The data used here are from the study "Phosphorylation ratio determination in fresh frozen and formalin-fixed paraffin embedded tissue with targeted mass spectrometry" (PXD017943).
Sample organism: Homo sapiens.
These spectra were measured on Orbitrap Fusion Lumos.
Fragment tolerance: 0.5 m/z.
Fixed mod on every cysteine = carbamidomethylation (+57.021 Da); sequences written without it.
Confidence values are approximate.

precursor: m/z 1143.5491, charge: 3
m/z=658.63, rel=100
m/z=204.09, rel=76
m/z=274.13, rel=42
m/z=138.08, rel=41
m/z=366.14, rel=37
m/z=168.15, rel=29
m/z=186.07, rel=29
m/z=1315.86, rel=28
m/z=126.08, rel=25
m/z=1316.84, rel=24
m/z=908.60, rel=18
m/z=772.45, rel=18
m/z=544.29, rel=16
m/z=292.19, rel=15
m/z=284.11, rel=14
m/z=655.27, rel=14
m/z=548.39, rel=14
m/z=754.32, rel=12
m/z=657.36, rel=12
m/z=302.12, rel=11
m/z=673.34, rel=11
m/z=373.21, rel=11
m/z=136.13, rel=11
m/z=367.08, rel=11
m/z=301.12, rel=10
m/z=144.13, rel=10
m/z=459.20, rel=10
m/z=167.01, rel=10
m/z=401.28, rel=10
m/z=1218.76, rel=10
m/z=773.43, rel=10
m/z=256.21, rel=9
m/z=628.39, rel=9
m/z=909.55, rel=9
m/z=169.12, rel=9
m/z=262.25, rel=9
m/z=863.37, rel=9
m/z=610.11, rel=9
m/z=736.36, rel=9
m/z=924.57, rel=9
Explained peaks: no assignments
Possible sequences: no reliable match
Measured neutral mass: 3427.625 Da